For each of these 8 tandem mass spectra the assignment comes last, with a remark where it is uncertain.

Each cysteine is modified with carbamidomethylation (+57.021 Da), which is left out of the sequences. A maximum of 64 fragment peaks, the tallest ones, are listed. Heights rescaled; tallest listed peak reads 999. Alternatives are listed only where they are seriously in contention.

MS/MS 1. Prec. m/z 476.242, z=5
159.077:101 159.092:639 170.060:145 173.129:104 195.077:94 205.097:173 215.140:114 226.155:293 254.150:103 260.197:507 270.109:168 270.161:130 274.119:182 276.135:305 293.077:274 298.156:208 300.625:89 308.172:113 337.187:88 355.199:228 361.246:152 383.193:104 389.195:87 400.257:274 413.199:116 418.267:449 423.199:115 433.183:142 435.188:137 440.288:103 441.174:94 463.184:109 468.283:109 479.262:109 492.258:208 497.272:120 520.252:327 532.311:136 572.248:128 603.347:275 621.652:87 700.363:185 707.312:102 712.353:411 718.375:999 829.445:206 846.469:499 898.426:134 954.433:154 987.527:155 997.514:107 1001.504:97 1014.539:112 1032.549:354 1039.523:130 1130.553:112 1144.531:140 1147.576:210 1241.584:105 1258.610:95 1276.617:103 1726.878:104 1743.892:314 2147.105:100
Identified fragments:
  260.197 y2
  361.246 y3
  418.267 y4
  532.311 y5
  603.347 y6
  718.375 y7
  846.469 y8
  1032.549 y9
  1147.576 y10
  383.193 y10+++
  1276.617 y11
  1743.892 y15
  997.514 y17++
  400.257 y4-H2O
  700.363 y7-H2O
  829.445 y8-NH3
  1014.539 y9-H2O
  1130.553 y10-NH3
  1258.610 y11-H2O
  1726.878 y15-NH3
  195.077 b2-NH3
  159.077 GT internal
  215.140 TI internal
  226.155 PK internal
  270.109 PDG internal
  308.172 GIH internal
  337.187 PKE-H2O internal
  355.199 PKE internal
  423.199 DGIH internal
  468.283 PKEL internal
  492.258 HPKE internal
  520.252 PDGIH internal
  712.353 PKELED internal
  159.092 imm W
Best hit: NPDGIHPKELEDWKDANGTIK
Reliability: secure, 99%
Next best: none found
Residues the ladder does not order: N1-G4, I5-H6, P7-L10, I20-K21

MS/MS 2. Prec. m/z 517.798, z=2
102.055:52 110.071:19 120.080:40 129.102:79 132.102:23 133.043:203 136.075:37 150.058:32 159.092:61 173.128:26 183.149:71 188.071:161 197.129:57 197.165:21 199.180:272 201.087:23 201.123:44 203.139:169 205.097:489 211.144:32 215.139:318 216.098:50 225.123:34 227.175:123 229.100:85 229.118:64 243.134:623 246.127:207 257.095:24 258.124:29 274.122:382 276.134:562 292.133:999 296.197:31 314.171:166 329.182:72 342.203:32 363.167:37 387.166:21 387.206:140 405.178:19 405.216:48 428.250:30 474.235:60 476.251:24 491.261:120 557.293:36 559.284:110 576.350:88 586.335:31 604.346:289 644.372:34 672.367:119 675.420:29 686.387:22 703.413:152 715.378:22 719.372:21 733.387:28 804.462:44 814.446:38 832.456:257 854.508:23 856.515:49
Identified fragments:
  203.139 y2
  491.261 b4
  604.346 b5
  703.413 b6
  832.456 b7
  314.171 y3-H2O
  474.235 b4-NH3
  586.335 b5-H2O
  686.387 b6-NH3
  814.446 b7-H2O
  576.350 a5
  675.420 a6
  804.462 a7
  102.055 imm E
  120.080 imm F
Best hit: KFSQIVELA
Reliability: secure, 99%
Next best: none found
Residues the ladder does not order: K1-Q4, L8-A9

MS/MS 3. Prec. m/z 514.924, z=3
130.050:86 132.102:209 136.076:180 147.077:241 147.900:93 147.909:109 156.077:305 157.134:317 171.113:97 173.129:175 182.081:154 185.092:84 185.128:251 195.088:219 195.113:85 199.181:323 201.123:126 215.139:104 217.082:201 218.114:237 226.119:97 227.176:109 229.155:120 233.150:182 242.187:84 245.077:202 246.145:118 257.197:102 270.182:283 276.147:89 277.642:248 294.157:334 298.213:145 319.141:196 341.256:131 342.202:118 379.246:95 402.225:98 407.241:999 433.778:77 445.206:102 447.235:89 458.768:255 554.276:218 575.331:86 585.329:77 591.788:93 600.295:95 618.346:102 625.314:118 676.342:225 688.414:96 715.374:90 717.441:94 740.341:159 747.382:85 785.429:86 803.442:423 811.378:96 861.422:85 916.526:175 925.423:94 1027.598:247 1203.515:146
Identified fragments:
  132.102 y1
  233.150 y2
  618.346 y5
  195.088 b2
  294.157 b3
  407.241 b4
  554.276 b5
  277.642 b5++
  625.314 b6
  740.341 b7
  811.378 b8
  925.423 b9
  591.788 b11++
  215.139 y2-H2O
  276.147 b3-H2O
  676.342 b7-CH4SO
  747.382 b8-CH4SO
  861.422 b9-CH4SO
  379.246 a4
  270.182 GVI internal
Best hit: HGVIM(+15.99)ADANKEQTL
Reliability: secure, 99%
Next best: none found
Residues the ladder does not order: H1-G2, K10-E11

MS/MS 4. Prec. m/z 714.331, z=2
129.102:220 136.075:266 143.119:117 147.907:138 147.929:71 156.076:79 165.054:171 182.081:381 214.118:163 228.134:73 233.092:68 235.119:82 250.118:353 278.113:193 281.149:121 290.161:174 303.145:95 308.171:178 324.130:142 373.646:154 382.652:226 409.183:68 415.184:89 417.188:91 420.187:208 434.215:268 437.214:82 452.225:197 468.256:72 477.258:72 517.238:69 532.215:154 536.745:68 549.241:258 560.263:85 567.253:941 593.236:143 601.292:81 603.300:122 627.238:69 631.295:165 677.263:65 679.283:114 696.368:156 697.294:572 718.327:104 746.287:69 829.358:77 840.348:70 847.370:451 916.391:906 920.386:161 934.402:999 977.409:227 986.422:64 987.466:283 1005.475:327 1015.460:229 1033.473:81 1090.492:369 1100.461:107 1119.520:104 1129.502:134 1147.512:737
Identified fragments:
  182.081 y1
  281.149 y2
  308.171 b3
  631.295 b6
  718.327 b7
  847.370 b8
  934.402 b9
  1033.473 b10
  517.238 b10++
  1090.492 b11
  1147.512 b12
  290.161 b3-H2O
  829.358 b8-H2O
  415.184 b8-H2O++
  916.391 b9-H2O
  1015.460 b10-H2O
  536.745 b11-H2O++
  1129.502 b12-H2O
  143.119 a2
  603.300 a6
  1005.475 a10
  1119.520 a12
  214.118 VGG internal
  324.130 HGE internal
  437.214 IHGE internal
  136.075 imm Y
Best hit: GIHGEHSESVGGVY
Reliability: secure, 99%
Next best: none found
Residues the ladder does not order: G1-H3, G4-H6

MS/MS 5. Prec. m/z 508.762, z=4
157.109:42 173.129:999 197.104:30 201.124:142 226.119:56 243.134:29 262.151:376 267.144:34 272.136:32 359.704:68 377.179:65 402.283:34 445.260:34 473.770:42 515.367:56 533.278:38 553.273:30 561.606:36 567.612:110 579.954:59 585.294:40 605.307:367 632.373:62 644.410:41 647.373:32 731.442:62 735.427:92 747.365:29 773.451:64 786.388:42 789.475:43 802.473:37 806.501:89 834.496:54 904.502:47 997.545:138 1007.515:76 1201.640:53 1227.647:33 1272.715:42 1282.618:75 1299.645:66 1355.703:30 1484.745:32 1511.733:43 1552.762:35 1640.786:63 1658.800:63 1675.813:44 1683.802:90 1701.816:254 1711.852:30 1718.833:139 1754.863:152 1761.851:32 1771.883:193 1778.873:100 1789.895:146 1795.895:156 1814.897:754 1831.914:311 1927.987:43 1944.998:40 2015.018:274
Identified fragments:
  1831.914 y14
  201.124 b2
  1299.645 b10
  553.273 b13+++
  605.307 b14+++
  1814.897 y14-NH3
  1282.618 b10-NH3
  1552.762 b12-H2O
  1640.786 b13-NH3
  1795.895 b14-H2O
  173.129 a2
  272.136 DR internal
Best hit: ISEEERRRQDRDSRSL
Reliability: uncertain, 55%
Next best: none found

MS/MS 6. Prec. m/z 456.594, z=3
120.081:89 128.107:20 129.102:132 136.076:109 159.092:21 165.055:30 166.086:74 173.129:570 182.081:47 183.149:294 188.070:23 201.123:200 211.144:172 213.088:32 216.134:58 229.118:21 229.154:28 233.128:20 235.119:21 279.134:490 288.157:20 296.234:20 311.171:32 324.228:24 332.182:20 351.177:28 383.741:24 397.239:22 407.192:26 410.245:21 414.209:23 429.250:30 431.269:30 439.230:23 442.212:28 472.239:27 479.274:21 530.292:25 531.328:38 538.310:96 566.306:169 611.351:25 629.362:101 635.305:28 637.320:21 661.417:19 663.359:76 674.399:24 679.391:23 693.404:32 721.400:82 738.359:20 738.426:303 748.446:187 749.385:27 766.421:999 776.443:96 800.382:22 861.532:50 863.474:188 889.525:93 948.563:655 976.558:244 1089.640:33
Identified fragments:
  182.081 y1
  279.134 y2
  201.123 b2
  288.157 b3
  530.292 b5
  629.362 b6
  766.421 b7
  863.474 b8
  976.558 b9
  1089.640 b10
  611.351 b6-H2O
  173.129 a2
  738.426 a7
  948.563 a9
  183.149 PI-CO internal
  211.144 PI internal
  216.134 SK internal
  235.119 HP internal
  324.228 PII internal
  351.177 NVH internal
  479.274 KNVH internal
  136.076 imm Y
Best hit: SISKNVHPIIPY
Reliability: secure, 99%
Next best: none found
Residues the ladder does not order: S1-I2, K4-N5

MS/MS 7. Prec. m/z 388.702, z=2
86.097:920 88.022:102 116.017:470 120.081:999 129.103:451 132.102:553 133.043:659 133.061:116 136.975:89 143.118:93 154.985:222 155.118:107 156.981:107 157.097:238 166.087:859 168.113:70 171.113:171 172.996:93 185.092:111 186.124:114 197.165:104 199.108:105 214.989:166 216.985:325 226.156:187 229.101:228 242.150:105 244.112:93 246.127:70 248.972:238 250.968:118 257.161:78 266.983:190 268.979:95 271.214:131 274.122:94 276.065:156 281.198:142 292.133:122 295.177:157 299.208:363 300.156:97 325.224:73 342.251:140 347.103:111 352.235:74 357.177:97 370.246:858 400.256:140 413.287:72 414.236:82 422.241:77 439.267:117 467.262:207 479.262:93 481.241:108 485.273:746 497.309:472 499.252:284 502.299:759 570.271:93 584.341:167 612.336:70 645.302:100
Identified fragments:
  132.102 y1
  292.133 y2
  186.124 b2
  299.208 b3
  370.246 b4
  485.273 b5
  645.302 b6
  274.122 y2-H2O
  168.113 b2-H2O
  281.198 b3-H2O
  352.235 b4-H2O
  467.262 b5-H2O
  271.214 a3
  342.251 a4
  242.150 GLA internal
  300.156 LAD internal
  347.103 ADC internal
  357.177 GLAD internal
  86.097 imm L/I
  133.043 imm C(cam)
Best hit: KGLADCL
Reliability: secure, 99%
Next best: none found
Residues the ladder does not order: K1-G2

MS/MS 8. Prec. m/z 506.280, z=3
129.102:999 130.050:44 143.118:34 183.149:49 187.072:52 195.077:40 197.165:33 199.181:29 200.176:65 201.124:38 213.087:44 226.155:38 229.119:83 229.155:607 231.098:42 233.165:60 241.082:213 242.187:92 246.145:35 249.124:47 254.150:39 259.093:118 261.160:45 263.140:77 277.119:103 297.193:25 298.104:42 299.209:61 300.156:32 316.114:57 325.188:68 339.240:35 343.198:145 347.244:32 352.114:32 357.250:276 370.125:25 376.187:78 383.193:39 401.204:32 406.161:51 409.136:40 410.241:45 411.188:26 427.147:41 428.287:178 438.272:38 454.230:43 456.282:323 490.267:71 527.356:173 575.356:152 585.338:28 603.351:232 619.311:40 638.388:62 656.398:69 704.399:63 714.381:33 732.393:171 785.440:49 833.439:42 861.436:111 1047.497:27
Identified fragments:
  229.155 y2
  357.250 y3
  527.356 y5
  656.398 y6
  785.440 y7
  343.198 b3
  456.282 b4
  603.351 b5
  732.393 b6
  861.436 b7
  1047.497 b9
  339.240 y3-H2O
  638.388 y6-H2O
  325.188 b3-H2O
  438.272 b4-H2O
  585.338 b5-H2O
  714.381 b6-H2O
  200.176 a2
  428.287 a4
  575.356 a5
  704.399 a6
  833.439 a7
  187.072 EG internal
  201.124 DI-CO internal
  226.155 KP internal
  229.119 DI internal
  231.098 EE-CO internal
  233.165 IF-CO internal
  241.082 EE-H2O internal
  242.187 LK internal
  249.124 FE-CO internal
  259.093 EE internal
  261.160 IF internal
  277.119 FE internal
  298.104 EEG-H2O internal
  299.209 GLK internal
  300.156 EGL internal
  316.114 EEG internal
  376.187 DIF internal
  406.161 FEE internal
Best hit: KVDIFEEEGLKPL
Reliability: secure, 99%
Next best: none found
Residues the ladder does not order: K1-D3, P12-L13

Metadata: Derived from Caenorhabditis elegans. Cleaved with chymotrypsin.